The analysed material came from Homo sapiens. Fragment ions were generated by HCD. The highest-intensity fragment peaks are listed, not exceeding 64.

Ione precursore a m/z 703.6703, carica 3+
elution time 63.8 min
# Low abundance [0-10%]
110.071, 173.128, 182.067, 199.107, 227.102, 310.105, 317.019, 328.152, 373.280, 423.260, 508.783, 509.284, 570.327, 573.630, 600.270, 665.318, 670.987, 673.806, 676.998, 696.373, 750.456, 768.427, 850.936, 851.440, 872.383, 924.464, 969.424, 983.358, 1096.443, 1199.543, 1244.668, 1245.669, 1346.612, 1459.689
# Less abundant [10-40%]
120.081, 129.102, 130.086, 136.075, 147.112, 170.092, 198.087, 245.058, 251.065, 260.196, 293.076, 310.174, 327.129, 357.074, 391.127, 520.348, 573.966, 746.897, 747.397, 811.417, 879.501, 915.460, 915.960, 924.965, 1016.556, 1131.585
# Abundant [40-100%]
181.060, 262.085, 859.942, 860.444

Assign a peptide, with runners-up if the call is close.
{"NM[Oxidation]EPETFLDHEMVFLLK": 0.99}

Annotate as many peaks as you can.
110.071 imm H, 120.081 imm F, 129.102 y1-H2O+, 130.086 y1-NH3+, 147.112 y1+, 198.087 b2-CH4SO+, 199.107 internal-EP-CO, 227.102 internal-EP, 245.058 b2-NH3+, 260.196 y2+, 262.085 b2+, 327.129 b3-CH4SO+, 328.152 internal-PET, 373.280 y3+, 391.127 b3+, 508.783 y8++, 509.284 y8++ 13C, 520.348 y4+, 573.630 y14+++, 573.966 y14+++ 13C, 696.373 y11++, 746.897 y12++, 747.397 y12++ 13C, 750.456 y6+, 811.417 y13++, 850.936 y14-H2O++, 851.440 y14-H2O++ 13C, 859.942 y14++, 860.444 y14++ 13C, 879.501 y7+, 915.460 y15-H2O++, 915.960 y15-H2O++ 13C, 924.464 y15++, 924.965 y15++ 13C, 1016.556 y8+, 1131.585 y9+, 1244.668 y10+, 1245.669 y10+ 13C